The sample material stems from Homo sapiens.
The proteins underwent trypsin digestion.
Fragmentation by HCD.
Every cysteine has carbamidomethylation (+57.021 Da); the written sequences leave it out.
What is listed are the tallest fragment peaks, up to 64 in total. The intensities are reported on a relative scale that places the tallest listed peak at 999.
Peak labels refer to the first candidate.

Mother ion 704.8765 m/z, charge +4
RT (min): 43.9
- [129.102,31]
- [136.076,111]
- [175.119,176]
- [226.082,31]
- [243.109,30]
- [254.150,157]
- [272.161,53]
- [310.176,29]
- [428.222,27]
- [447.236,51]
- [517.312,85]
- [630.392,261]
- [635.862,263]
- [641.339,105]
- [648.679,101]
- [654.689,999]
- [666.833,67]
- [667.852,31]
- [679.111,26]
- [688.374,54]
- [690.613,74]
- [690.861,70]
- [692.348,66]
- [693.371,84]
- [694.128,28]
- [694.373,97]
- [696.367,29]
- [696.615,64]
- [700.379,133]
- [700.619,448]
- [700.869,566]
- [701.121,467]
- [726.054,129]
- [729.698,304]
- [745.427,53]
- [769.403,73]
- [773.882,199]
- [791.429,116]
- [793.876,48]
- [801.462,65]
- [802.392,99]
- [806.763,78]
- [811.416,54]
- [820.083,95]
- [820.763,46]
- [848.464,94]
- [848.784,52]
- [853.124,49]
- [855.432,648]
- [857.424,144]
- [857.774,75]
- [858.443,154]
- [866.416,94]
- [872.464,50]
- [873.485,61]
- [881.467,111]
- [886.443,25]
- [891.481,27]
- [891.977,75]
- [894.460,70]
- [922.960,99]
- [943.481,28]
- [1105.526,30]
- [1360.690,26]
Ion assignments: {"Imm-Y": 136.08, "y1": 175.12, "b2-NH3": 226.08, "b2": 243.11, "int LSA-H2O": 254.15, "int LSA": 272.16, "b7²⁺": 428.22, "y5": 517.31, "y6": 630.39, "y11²⁺": 635.86, "b5": 641.34, "b16³⁺": 648.68, "y17³⁺": 654.69, "y12²⁺": 693.37, "precursor-H2O⁴⁺": 700.38, "precursor-NH3⁴⁺": 700.62, "precursor-NH3⁴⁺ iso1": 700.87, "precursor-NH3⁴⁺ iso2": 701.12, "y19³⁺": 726.05, "b18³⁺": 729.70, "y7": 745.43, "b13²⁺": 773.88, "y14-NH3²⁺": 791.43, "y21³⁺": 806.76, "b21³⁺": 820.08, "b7": 855.43, "b22³⁺": 857.77, "y8": 873.49, "b23³⁺": 881.47, "y16-NH3²⁺": 891.48, "b15²⁺": 894.46, "b9": 1105.53}
Best candidate: NQRLEVDYSIGRDIQRQDLSAIAR
Confidence in the match: 99%
Competing matches: none
Cleavages seen: 15 of 23
Source protein: COP9 signalosome complex subunit 7a (COPS7A, Q9UBW8)
Location: 149-172